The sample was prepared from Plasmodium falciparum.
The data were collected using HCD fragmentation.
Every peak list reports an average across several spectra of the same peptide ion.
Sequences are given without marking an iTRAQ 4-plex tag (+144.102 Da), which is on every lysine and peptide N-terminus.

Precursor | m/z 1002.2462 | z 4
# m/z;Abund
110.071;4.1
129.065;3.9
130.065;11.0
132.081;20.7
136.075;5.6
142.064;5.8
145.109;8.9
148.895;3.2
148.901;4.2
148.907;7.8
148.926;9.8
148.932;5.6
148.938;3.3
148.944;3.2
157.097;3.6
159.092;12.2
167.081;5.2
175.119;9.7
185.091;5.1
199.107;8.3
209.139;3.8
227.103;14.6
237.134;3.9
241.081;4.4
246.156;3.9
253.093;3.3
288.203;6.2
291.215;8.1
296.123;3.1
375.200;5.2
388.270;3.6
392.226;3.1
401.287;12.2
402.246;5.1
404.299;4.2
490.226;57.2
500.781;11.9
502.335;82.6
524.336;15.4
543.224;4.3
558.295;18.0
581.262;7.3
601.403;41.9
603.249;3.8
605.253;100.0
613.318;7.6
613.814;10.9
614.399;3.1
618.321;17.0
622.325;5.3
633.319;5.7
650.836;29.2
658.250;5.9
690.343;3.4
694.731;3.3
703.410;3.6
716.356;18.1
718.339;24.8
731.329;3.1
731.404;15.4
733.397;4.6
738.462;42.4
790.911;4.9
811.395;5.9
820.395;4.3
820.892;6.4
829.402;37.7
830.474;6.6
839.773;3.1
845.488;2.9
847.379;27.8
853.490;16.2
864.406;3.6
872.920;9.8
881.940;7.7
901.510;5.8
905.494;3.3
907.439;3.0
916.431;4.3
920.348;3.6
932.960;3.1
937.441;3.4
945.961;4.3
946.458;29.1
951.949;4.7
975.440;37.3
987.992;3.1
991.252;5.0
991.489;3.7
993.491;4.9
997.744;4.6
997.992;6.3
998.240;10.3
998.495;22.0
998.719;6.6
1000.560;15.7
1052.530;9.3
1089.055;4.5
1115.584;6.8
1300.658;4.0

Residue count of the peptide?
32 residues.

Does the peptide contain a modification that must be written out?
None.

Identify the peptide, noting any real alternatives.
ETDDLEQWISEKELVASSPEMGQDFDHVTLLR (0.99)

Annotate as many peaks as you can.
y1 +R = 175.119, y2 +L = 288.203, y3 +L = 401.287, y4 +T = 502.335, y5 +V = 601.403, y6 +H = 738.462, y7 +D = 853.490, y8 +F = 1000.560, y8^2+ = 500.781, y9 +D = 1115.584, y9^2+ = 558.295, y10^2+ +Q = 622.325, y11 +G = 1300.658, y11^2+ = 650.836, y12^2+ +M = 716.356, y14^2+ +PE = 829.402, y15^2+ +S = 872.920, y16^2+ +S = 916.431, y17^2+ +A = 951.949, b2 +ET = 375.200, b3 +D = 490.226, b4 +D = 605.253, b5 +L = 718.339, b6 +E = 847.379, b7 +Q = 975.440, b12^2+ = 881.940, b13^2+ +E = 946.458, b15^2+ +LV = 1052.530, y10-H2O^2+ = 613.318, y10-NH3^2+ = 613.814, y14-H2O^2+ = 820.395, y14-NH3^2+ = 820.892, y15-NH3^2+ = 864.406, a1 = 246.156, a5 = 690.343, precursor-H2O^4+ = 997.744, precursor-NH3^4+ = 997.992, int(SP-CO) = 157.097, int(SP-H2O) = 167.081, int(SP) = 185.091, int(PE-CO) = 199.107, int(HV-CO) = 209.139, int(PE) = 227.103, int(HV) = 237.134, int(DH) = 253.093, int(EK) = 402.246, int(PEMGQ) = 543.224, int(KELV) = 614.399, int(SEKE) = 618.321, int(PEMGQD) = 658.250, H immonium = 110.071, W immonium = 159.092, cleaved tag = 145.109, precursor-NH3^4+ 13C = 998.240, precursor-NH3^4+ 13C2 = 998.495

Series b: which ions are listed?
b2, b3, b4, b5, b6, b7, b12, b13 and b15.

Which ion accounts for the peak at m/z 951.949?
The annotation at m/z 951.949 is y17^2+, which stands for the last 17 residues (ASSPEMGQDFDHVTLLR), charge 2+.

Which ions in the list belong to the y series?
y1, y2, y3, y4, y5, y6, y7, y8, y9, y10, y11, y12, y14, y15, y16 and y17.